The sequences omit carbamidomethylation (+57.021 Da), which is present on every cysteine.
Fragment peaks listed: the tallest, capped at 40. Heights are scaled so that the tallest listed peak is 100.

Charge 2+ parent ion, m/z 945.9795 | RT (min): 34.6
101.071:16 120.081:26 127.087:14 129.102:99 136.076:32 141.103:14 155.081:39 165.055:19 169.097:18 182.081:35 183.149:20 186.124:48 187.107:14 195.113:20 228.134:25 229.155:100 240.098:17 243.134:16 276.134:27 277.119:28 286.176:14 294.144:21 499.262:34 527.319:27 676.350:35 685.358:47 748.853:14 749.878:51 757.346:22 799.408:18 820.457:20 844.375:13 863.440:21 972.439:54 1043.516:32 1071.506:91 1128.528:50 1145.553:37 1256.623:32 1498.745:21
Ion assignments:
- y2 +QF, 294.144
- y7, 820.457
- b4, 499.262
- b6 +EE, 757.346
- b7 +S, 844.375
- b8 +Q, 972.439
- b9 +V, 1071.506
- b10 +G, 1128.528
- b11 +K, 1256.623
- b12(2+) +I, 685.358
- b13 +E, 1498.745
- b13(2+), 749.878
- b14(2+) +V, 799.408
- b15(2+) +Q, 863.440
- y2-18, 276.134
- y2-17, 277.119
- b12-18(2+), 676.350
- a9, 1043.516
- int(GK), 186.124
- int(IN), 228.134
- int(IE), 243.134
- imm(Q), 101.071
- imm(F), 120.081
First choice: RINDEESQVGKIEVQF
ID confidence: 0.99
Molecular formula: C81H131N23O29
Monoisotopic mass: 1889.9483 Da
Error: -2.0 ppm
Matched intensity: 58%
Measured neutral mass: 1889.944 Da
Residues the ladder does not order: R1-D4

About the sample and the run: Derived from Macrostomum lignano. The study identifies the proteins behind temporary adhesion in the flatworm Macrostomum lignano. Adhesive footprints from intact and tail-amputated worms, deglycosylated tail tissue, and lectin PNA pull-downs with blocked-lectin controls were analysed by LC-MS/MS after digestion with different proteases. The sample: strain: DV1; material: adhesive footprints. Peptides were generated by digestion with chymotrypsin. Instrument used: Q Exactive. Fragmentation used: HCD.